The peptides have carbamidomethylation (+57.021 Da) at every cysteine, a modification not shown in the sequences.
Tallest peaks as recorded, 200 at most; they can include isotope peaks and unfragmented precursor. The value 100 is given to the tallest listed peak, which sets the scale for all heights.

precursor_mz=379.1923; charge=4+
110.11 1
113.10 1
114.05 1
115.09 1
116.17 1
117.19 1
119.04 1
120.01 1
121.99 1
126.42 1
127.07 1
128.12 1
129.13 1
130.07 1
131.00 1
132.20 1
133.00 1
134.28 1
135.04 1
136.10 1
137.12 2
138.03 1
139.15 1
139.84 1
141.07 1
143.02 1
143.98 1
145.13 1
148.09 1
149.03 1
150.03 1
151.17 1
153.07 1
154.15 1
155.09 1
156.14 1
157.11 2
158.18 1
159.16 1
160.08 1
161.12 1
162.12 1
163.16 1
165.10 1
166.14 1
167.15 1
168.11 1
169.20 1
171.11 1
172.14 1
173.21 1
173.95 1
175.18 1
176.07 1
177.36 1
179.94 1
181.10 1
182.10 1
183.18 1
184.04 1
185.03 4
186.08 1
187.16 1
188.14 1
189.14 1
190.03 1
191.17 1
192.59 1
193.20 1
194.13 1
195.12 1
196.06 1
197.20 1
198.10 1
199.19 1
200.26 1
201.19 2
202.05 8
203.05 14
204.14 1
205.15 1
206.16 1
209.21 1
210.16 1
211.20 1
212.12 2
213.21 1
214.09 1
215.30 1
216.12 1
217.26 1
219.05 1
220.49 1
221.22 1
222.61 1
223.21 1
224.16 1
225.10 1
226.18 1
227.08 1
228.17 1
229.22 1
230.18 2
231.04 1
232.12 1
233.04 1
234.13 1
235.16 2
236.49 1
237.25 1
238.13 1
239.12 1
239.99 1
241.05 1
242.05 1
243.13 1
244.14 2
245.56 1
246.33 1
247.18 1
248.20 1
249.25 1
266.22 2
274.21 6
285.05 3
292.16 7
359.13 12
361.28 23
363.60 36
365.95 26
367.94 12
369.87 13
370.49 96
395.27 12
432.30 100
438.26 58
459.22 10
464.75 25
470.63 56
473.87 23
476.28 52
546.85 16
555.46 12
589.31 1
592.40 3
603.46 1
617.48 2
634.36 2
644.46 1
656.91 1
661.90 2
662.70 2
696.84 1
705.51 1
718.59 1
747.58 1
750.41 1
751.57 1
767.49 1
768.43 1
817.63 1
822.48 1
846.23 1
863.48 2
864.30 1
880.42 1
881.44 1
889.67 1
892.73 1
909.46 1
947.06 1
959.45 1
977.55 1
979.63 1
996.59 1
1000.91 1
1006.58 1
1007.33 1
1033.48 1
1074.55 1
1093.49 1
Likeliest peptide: SNEEHGLINDIHK[Label:13C(6)15N(2)]
Conf.: 0.99
Elemental formula: C57[13C]6H100N18[15N]2O23; Monoisotopic mass: 1512.7412 Da; Share of listed intensity explained: 27%; Bonds covered: 7 of 12; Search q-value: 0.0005; Order taken from the database: E4-H5, G6-I8, N9-D10, H12-K13
Identified fragments: b2-NH3 at 185.03; b2 at 202.05; y3++ at 203.05; y2-H2O at 274.21; y2 at 292.16; y10+++ at 395.27; y11+++ at 438.26; y8++ at 459.22; y12+++ at 476.28; b10++ at 555.46; y10++ at 592.40; y5 at 634.36

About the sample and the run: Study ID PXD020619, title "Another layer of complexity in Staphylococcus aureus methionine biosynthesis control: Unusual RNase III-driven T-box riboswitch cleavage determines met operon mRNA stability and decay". The sample analysed here came from Staphylococcus aureus subsp. aureus str. Newman. Conditions of this sample: strain: Newman; material: cells; medium: chemically defined medium without methionine; treatment: methionine addition after methionine deprivation; dose: 10 mM methionine. The peptides result from digestion with trypsin. Fragment tolerance: 0.5 m/z.